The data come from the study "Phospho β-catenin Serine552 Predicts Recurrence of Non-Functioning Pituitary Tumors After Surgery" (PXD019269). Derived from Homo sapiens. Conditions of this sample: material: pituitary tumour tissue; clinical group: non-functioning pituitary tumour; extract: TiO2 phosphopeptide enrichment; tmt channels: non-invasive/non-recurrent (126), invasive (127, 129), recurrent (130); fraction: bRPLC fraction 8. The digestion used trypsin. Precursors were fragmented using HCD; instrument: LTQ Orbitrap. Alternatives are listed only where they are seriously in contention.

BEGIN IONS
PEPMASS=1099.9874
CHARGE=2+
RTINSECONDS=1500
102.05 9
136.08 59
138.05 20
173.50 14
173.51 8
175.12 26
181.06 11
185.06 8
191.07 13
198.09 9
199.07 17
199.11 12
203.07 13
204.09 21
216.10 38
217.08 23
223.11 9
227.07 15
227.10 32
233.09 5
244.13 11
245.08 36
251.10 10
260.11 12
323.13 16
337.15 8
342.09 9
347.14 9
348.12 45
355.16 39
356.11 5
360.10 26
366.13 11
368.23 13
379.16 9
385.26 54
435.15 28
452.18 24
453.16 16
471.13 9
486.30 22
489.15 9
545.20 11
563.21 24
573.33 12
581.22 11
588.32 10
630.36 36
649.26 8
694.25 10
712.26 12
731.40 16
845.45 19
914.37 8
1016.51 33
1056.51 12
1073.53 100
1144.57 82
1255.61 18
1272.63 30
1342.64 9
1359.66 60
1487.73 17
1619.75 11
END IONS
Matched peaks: 136.08: Imm-Y | 175.12: y1 | 185.06: b2-H2O | 198.09: SQ-H2O internal | 199.11: TP internal | 203.07: b2 | 216.10: SQ internal | 223.11: SY-CO internal | 233.09: SY-H2O internal | 251.10: SY internal | 260.11: QM internal | 347.14: SQM internal | 348.12: b3-H2O | 366.13: b3 | 368.23: y3-NH3 | 379.16: YSQ internal | 385.26: y3 | 435.15: b4-H2O | 453.16: b4 | 486.30: y4 | 563.21: b5-H2O | 573.33: y5 | 581.22: b5 | 630.36: y6 | 694.25: b6-H2O | 712.26: b6 | 731.40: y7 | 845.45: y8 | 1016.51: y10 | 1056.51: y11-NH3 | 1073.53: y11 | 1144.57: y12 | 1255.61: y13-NH3 | 1272.63: y13 | 1342.64: y14-NH3 | 1359.66: y14 | 1487.73: y15
Ranking:
#1 DSYSQMQSQAGGNNTGSTPLR: very high
Mods: none; From protein: Probable phospholipid-transporting ATPase IIB (ATP9B, O43861); Location: 504-524; Organism: Homo sapiens; Neutral mass: 2197.960 Da; Stretches of unproven order: D1-S2, G12-N13, P19-L20